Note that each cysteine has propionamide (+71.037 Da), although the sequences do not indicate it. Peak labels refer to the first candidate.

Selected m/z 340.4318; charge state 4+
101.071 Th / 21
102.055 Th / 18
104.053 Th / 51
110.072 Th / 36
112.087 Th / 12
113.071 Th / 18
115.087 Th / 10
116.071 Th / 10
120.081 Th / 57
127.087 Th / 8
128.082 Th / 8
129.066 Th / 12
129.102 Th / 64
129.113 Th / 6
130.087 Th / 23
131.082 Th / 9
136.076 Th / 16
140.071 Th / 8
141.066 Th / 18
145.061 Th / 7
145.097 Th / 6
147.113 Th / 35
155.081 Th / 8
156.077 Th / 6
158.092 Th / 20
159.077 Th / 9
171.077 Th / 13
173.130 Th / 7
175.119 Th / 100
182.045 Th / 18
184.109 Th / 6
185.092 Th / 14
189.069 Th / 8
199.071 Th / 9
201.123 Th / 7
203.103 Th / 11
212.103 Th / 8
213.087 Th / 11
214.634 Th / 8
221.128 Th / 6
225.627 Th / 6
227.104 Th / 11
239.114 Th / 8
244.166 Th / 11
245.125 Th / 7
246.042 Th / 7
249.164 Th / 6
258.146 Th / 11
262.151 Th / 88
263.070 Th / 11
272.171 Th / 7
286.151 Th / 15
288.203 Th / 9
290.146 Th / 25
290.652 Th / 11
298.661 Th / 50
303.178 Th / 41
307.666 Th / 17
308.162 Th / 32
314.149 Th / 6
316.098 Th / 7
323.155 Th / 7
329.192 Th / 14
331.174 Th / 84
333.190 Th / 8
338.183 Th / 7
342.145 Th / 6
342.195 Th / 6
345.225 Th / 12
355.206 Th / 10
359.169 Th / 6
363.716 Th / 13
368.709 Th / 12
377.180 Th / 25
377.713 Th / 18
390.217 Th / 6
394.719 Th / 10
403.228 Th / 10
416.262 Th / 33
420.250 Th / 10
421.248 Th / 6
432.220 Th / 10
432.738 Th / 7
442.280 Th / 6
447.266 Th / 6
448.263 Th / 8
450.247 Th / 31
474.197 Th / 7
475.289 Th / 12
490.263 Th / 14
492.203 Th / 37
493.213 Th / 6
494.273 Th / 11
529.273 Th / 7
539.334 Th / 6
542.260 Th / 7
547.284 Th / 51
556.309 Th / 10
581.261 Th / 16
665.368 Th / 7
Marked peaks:
mz,ion
112.087,imm. R-NH3
129.102,b2++
129.113,imm. R
158.092,y1-NH3
175.119,y1
212.103,int. GPG
245.125,y2-NH3
262.151,y2
333.190,b8-H2O++
342.195,b8++
359.169,y3-H2O
368.709,b9-H2O++
377.180,y3
377.713,b9++
474.197,y4-H2O
492.203,y4
539.334,b6
665.368,b8-H2O
ID: KKGPGAGSALDDSR
Reliability: very strong
Chemical formula: C55H95N19O21 | Calculated monoisotopic mass: 1357.6950 Da | Precursor mass error: +2.3 ppm | Explained intensity: 26% | Cleavages seen: 8 of 13 | Measured neutral mass: 1357.698 Da | Residues the ladder does not order: G3-A6, G7-S8

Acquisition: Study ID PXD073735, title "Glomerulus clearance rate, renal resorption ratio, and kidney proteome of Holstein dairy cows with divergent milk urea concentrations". The sample was taken from Bos taurus. Experimental condition: strain: German Holstein; material: kidney cortex and medulla; medium: total mixed ration, 15% crude protein. Digest: trypsin. Acquisition was done on Q Exactive HF.